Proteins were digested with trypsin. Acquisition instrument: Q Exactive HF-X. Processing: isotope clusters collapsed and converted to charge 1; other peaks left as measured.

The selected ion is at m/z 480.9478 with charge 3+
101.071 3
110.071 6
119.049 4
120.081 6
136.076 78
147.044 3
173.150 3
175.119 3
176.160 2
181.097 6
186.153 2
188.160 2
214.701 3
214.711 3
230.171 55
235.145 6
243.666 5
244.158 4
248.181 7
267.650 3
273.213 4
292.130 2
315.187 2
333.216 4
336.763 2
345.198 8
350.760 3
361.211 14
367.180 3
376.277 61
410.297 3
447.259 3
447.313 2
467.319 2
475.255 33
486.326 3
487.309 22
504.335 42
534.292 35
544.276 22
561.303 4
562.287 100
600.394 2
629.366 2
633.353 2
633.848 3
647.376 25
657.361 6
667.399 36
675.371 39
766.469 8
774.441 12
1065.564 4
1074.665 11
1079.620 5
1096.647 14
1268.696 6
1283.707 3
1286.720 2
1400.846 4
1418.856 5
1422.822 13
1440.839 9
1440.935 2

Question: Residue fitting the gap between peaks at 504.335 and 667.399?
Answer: That is a gap of 163.064, so it matches tyrosine (Y) (residue mass 163.063).

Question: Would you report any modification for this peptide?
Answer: Yes, namely a TMT 6/10/11-plex tag on the N-terminus and a TMT 6/10/11-plex tag on K8.

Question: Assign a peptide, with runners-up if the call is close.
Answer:
* (+229.16)-MNSIVYQK(+229.16) - confident

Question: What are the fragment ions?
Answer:
101.071  Q immonium
136.076  Y immonium
230.171  whole tag
244.158  y2-NH3++
292.130  int YQ
333.216  a1
361.211  b1
376.277  y1
447.259  a2
475.255  b2
486.326  y2-H2O
487.309  y2-NH3
504.335  y2
534.292  a3
544.276  b3-H2O
562.287  b3
647.376  a4
657.361  b4-H2O
667.399  y3
675.371  b4
766.469  y4
774.441  b5
1065.564  b7
1440.839  precursor

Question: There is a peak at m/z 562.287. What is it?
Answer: m/z 562.287, ion b3, the first 3 residues (MNS), charge 1+.

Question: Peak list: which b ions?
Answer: b1, b2, b3, b4, b5 and b7.

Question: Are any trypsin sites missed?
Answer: It has none.